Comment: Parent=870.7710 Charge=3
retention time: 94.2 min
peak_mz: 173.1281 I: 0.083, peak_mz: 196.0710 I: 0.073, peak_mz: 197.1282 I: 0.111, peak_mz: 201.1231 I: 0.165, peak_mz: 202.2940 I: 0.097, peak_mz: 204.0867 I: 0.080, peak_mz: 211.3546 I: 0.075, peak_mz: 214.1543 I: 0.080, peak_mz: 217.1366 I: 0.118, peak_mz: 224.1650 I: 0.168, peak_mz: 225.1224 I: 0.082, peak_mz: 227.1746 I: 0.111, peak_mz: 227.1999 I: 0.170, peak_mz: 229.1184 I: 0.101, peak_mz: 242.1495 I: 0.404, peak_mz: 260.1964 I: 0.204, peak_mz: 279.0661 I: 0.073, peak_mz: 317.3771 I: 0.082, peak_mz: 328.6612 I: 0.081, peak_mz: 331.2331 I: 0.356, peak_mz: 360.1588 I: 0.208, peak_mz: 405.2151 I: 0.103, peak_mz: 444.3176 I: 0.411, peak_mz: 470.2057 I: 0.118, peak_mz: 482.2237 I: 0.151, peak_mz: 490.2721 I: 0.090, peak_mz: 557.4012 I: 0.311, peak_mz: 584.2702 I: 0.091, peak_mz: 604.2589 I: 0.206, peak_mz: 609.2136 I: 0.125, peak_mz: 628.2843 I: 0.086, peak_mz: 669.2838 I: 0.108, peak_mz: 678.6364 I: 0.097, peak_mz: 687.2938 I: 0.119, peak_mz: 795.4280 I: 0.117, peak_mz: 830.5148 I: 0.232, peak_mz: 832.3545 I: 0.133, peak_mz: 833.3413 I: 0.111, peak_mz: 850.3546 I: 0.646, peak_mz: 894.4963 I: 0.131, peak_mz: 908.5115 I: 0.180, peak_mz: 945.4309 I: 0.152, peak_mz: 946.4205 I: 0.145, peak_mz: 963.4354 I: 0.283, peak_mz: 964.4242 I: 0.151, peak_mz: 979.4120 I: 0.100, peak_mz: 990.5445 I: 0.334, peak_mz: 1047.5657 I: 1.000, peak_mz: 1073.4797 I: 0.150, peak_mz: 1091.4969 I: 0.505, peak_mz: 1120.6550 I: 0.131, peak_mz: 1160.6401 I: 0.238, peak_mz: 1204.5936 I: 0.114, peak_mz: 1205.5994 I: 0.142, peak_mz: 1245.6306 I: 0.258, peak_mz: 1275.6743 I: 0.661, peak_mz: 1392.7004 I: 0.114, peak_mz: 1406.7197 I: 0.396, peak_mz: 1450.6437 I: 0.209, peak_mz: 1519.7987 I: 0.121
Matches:
1. LQDGGSEYLQIMDLGC[+57.0215]C[+57.0215]IILALK: 99%
Calculated monoisotopic mass: 2609.2903 Da; Error: +0.3 ppm; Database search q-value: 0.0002; Protein match: Replication factor C subunit 2 (Rfc37, Q9VX15); Organism: Drosophila melanogaster; Precursor neutral mass: 2609.291 Da; Order not shown by the fragments: L1-Q2, D3-E7, C17-I18, L22-K23
Peaks accounted for: int(DL-CO) 201.1231 | a2 214.1543 | b2-NH3 225.1224 | int(II) 227.1746 | int(DL) 229.1184 | b2 242.1495 | y2 260.1964 | y3 331.2331 | int(IMD) 360.1588 | int(YLQ) 405.2151 | y4 444.3176 | y5 557.4012 | b7-H2O 669.2838 | b7 687.2938 | y7 830.5148 | b8 850.3546 | b9-H2O 945.4309 | b9-NH3 946.4205 | b9 963.4354 | y8 990.5445 | y9 1047.5657 | b10-H2O 1073.4797 | b10 1091.4969 | y10 1160.6401 | y11 1275.6743 | y12 1406.7197 | b13 1450.6437 | y13 1519.7987

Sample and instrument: Organism(s): Drosophila melanogaster. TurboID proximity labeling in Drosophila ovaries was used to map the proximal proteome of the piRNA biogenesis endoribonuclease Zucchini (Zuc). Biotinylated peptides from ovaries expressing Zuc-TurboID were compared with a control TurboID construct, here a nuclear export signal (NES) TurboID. Conditions of this sample: material: ovary; extract: streptavidin-enriched biotinylated peptides. The sample was digested using trypsin. Fragmentation: HCD; instrument: Orbitrap Eclipse.